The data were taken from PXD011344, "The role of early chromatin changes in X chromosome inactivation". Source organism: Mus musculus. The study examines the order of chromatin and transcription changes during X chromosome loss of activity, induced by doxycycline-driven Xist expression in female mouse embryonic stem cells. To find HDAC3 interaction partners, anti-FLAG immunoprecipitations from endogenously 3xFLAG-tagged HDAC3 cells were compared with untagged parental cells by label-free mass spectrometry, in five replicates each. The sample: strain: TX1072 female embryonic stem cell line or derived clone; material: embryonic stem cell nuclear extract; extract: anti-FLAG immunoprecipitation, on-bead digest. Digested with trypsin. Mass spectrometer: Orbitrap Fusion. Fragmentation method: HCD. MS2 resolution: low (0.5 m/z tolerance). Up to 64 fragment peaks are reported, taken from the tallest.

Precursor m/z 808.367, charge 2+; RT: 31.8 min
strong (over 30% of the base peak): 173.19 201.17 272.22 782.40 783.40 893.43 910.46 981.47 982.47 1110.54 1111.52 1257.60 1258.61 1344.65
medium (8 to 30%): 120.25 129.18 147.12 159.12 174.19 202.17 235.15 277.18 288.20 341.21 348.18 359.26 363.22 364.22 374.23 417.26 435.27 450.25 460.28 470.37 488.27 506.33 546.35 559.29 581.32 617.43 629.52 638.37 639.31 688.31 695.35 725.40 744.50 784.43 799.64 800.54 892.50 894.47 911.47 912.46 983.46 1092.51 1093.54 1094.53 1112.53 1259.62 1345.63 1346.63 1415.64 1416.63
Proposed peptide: SLASFEAQGSGMSSEK - very high, 99%
Elemental formula: C66H106N18O27S
Intensity explained: 77%
Cleavages seen: 13 of 15
Observed mass: 1614.719 Da
Residues the ladder does not order: S1-L2, S14-E15
Peak identities: imm F at 120.25, y1-18 at 129.18, y1 at 147.12, a2 at 173.19, b2 at 201.17, b3 at 272.22, b4-18 at 341.21, b4 at 359.26, y3 at 363.22, y4 at 450.25, b5-18 at 488.27, b5 at 506.33, y5 at 581.32, b6-18 at 617.43, y12^2 at 629.52, y6 at 638.37, y6+i at 639.31, b7-18 at 688.31, y7 at 725.40, y8 at 782.40, y8+i at 783.40, p-18^2 at 799.64, y9-17 at 893.43, y9-17+i at 894.47, y9 at 910.46, y9+i at 911.47, y10 at 981.47, y10+i at 982.47, y11-18 at 1092.51, y11 at 1110.54, y11+i at 1111.52, y12 at 1257.60, y12+i at 1258.61, y13 at 1344.65, y13+i at 1345.63, y14 at 1415.64, y14+i at 1416.63